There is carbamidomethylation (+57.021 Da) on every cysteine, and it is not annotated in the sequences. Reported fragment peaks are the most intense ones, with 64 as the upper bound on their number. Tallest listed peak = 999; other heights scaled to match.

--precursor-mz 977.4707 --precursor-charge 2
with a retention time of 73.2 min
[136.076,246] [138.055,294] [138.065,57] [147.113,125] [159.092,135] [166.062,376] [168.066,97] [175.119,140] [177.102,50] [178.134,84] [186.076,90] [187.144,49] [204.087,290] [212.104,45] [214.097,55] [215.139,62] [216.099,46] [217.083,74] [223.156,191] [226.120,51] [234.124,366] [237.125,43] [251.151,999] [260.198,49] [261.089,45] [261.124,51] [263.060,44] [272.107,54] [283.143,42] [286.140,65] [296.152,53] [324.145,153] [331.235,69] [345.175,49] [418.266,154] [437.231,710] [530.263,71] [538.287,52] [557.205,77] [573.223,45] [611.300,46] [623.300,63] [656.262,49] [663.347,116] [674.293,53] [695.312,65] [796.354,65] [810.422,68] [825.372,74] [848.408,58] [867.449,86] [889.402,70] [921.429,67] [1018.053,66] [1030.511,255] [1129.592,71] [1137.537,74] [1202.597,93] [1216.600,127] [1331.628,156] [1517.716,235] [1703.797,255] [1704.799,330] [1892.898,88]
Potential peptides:
- IHWWDSVYGFNMSAIK	confident
Mods: none
Formula: C93H128N22O23S
Theoretical neutral mass: 1952.9243 Da
Mass error: +1.3 ppm
Intensity explained: 56%
Bonds covered: 13 of 15
Observed mass: 1952.927 Da
Peak identities:
[136.076,246](Imm-Y) [138.055,294](?) [138.065,57](?) [147.113,125](y1+) [159.092,135](Imm-W) [166.062,376](?) [168.066,97](?) [175.119,140](?) [177.102,50](?) [178.134,84](?) [186.076,90](?) [187.144,49](?) [204.087,290](?) [212.104,45](?) [214.097,55](?) [215.139,62](?) [216.099,46](?) [217.083,74](?) [223.156,191](a2+) [226.120,51](?) [234.124,366](?) [237.125,43](?) [251.151,999](b2+) [260.198,49](y2+) [261.089,45](?) [261.124,51](?) [263.060,44](?) [272.107,54](?) [283.143,42](?) [286.140,65](?) [296.152,53](internal HW-CO) [324.145,153](internal HW) [331.235,69](y3+) [345.175,49](?) [418.266,154](y4+) [437.231,710](b3+) [530.263,71](?) [538.287,52](?) [557.205,77](?) [573.223,45](?) [611.300,46](?) [623.300,63](?) [656.262,49](?) [663.347,116](y6+) [674.293,53](?) [695.312,65](?) [796.354,65](?) [810.422,68](y7+) [825.372,74](b6+) [848.408,58](?) [867.449,86](y8+) [889.402,70](?) [921.429,67](?) [1018.053,66](?) [1030.511,255](y9+) [1129.592,71](y10+) [1137.537,74](?) [1202.597,93](?) [1216.600,127](y11+) [1331.628,156](y12+) [1517.716,235](y13+) [1703.797,255](y14+) [1704.799,330](y14+ M+1) [1892.898,88](?)

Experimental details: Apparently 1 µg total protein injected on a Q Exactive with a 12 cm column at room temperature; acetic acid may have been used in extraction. Proteins were proteolysed with trypsin. The fragmentation method was HCD.